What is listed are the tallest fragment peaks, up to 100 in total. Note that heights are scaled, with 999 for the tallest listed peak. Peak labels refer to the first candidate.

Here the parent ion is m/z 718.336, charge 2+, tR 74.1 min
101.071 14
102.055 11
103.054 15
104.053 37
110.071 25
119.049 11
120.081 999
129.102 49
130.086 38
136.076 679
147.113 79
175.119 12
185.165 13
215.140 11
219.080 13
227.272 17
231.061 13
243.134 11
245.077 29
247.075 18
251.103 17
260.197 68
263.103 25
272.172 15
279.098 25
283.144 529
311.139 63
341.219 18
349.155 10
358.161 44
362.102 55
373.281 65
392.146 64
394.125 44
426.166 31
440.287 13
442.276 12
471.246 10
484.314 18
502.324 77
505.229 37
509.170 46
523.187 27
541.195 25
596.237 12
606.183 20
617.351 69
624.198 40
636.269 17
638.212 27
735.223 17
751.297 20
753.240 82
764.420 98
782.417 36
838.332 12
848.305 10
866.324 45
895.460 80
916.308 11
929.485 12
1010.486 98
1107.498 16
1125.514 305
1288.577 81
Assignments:
mz,ion
147.113,y1
260.197,y2
373.281,y3
502.324,y4
617.351,y5
764.420,y6
895.460,y7
1010.486,y8
1125.514,y9
1288.577,y10
311.139,b2
426.166,b3
541.195,b4
129.102,y1-H2O
130.086,y1-NH3
484.314,y4-H2O
1107.498,y9-H2O
523.187,b4-H2O
283.144,a2
215.140,int EL-CO
219.080,int DM-CO
231.061,int DD
243.134,int EL
245.077,int DE
247.075,int DM
251.103,int YD-CO
263.103,int FD
279.098,int YD
358.161,int DEL
362.102,int DDM
392.146,int FDE
394.125,int YDD
471.246,int DELL
505.229,int FDEL
509.170,int DDMF
102.055,imm(E)
104.053,imm(M)
120.081,imm(F)
136.076,imm(Y)
Candidate sequences:
- FYDDMFDELLK, probability 90%
Chemical formula: C67H94N12O21S
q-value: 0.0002

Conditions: Proteins were proteolysed with trypsin. MS2 fragmentation method: HCD.